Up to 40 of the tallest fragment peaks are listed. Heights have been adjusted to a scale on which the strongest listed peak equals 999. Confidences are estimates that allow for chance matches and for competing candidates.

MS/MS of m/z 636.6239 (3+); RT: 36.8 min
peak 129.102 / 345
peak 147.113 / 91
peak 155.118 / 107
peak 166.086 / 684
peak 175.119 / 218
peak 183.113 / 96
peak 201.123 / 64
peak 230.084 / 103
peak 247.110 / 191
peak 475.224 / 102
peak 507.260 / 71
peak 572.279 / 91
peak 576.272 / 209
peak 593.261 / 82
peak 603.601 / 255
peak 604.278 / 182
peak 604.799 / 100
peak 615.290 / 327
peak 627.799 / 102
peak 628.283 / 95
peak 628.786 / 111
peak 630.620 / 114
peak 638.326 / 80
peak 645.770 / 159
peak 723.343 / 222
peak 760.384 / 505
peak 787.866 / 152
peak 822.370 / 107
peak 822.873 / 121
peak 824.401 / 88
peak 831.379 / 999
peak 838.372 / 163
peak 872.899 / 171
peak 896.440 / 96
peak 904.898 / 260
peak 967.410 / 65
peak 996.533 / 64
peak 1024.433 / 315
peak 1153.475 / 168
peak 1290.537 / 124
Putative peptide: VM(+15.99)SGKVHEGEDFTNADR (0.99)
Mods: oxidation on M2; Calculated mass: 1906.8479 Da; Cleavages seen: 12 of 16; Precursor neutral mass: 1906.850 Da; Stretches of unproven order: G4-V6, N14-D16
Matched peaks:
175.12 → y1
183.11 → b2-CH4SO
247.11 → b2
475.22 → y4
576.27 → y5
593.26 → b11(2+)
603.60 → y16(3+)
615.29 → p-CH4SO(3+)
630.62 → p-H2O(3+)
645.77 → y11(2+)
723.34 → y6
787.87 → y14(2+)
822.37 → y15-H2O(2+)
822.87 → y15-NH3(2+)
831.38 → y15(2+)
838.37 → y7
872.90 → y16-CH4SO(2+)
904.90 → y16(2+)
967.41 → y8
1024.43 → y9
1153.48 → y10
1290.54 → y11

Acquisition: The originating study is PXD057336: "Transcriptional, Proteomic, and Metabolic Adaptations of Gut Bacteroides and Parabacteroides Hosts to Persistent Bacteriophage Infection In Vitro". The peptides come from proteins digested with trypsin. Fragmentation by HCD; spectra measured on Orbitrap Exploris 480.